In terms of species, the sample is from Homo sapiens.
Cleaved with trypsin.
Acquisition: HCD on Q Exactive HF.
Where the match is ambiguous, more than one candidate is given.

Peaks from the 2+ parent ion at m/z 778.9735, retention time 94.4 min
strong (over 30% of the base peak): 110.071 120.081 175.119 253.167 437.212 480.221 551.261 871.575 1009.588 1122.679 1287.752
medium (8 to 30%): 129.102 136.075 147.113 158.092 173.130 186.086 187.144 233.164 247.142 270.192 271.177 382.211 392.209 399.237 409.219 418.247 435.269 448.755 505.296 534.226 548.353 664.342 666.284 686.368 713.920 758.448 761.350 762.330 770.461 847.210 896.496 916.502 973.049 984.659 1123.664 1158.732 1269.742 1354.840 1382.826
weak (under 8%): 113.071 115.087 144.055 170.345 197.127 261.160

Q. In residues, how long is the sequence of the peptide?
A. 12 residues.

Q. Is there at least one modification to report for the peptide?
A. Yes. Modification list: propionamide on C4.

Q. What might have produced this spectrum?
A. LREC[Propionamide]LPLIIFLR
Confidence: 90%

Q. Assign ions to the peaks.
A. y7 871.575, y1 175.119, y10 1287.752, Imm-F 120.081, b8 1009.588, b2-NH3 253.167, b9 1122.679, precursor-NH3 2+ 770.461, b11 1382.826, b10 1269.742, b7 896.496, y8 984.659, y3-NH3 418.247, b5 686.368, b8 2+ 505.296, b7 2+ 448.755, b2 270.192, y1-NH3 158.092, b3-NH3 382.211, y4 548.353, internal IF-CO 233.164, y2-NH3 271.177, b3 399.237, y3 435.269, y11-NH3 2+ 713.920, b6 2+ 392.209, internal IF 261.160

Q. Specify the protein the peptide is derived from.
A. Small ribosomal subunit protein eS4, X isoform (RPS4X, P62701), residues 38 to 49.